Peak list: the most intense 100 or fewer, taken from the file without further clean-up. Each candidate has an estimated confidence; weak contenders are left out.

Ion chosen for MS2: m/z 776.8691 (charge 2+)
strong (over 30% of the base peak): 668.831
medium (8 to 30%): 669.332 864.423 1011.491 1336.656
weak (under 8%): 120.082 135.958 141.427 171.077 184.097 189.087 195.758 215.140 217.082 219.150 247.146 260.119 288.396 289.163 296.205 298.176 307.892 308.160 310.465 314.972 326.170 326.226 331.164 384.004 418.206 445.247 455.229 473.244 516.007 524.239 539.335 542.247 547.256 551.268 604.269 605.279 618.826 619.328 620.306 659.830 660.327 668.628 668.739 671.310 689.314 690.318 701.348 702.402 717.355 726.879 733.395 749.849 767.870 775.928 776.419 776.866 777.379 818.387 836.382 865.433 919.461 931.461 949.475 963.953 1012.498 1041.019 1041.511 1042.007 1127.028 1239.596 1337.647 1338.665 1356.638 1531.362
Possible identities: {"SEPK[+100.0160]FFLGEENR": "99%"}
PTMs: succinylation on K4; Theoretical neutral mass: 1551.7205 Da; Mass error: +2.0 ppm; Cleavages seen: 8 of 11; From protein: Cytochrome b-c1 complex subunit 2, mitochondrial (QCR2, P07257); Taxon: Saccharomyces cerevisiae; Neutral mass: 1551.724 Da; Residues the ladder does not order: S1-E2, G8-E9, N11-R12
Peak assignments: 120.08 Imm-F; 189.09 a2; 217.08 b2; 289.16 y2; 298.18 internal-PK[+100.0160]-CO; 326.17 internal-PK[+100.0160]; 418.21 y3; 473.24 internal-PK[+100.0160]F; 524.24 b4-H2O; 542.25 b4; 604.27 y5; 620.31 y9^2; 659.83 y10-H2O^2; 660.33 y10-H2O^2 iso1; 668.83 y10^2; 669.33 y10^2 iso1; 671.31 b5-H2O; 689.31 b5; 690.32 b5 iso1; 717.36 y6; 733.40 internal-PK[+100.0160]FFL; 767.87 p-H2O^2; 776.87 p^2; 836.38 b6; 864.42 y7; 865.43 y7 iso1; 931.46 b7-H2O; 949.48 b7; 1011.49 y8; 1012.50 y8 iso1; 1239.60 y9; 1336.66 y10

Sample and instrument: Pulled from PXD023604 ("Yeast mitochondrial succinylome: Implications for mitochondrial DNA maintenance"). Organism of origin: Saccharomyces cerevisiae. Mitoplast proteins acetone-precipitated, reduced, alkylated, trypsin-digested, oxidised with H2O2, C18 SPE; 5% kept for protein background, 95% enriched with anti-succinyllysine antibody resin; LC-MS/MS on LTQ Orbitrap Elite. Conditions of this sample: material: mitochondria (mitoplasts); genotype: wild type; extract: anti-succinyllysine enrichment. enzyme=trypsin. Fragmentation by HCD; spectra measured on LTQ Orbitrap Elite.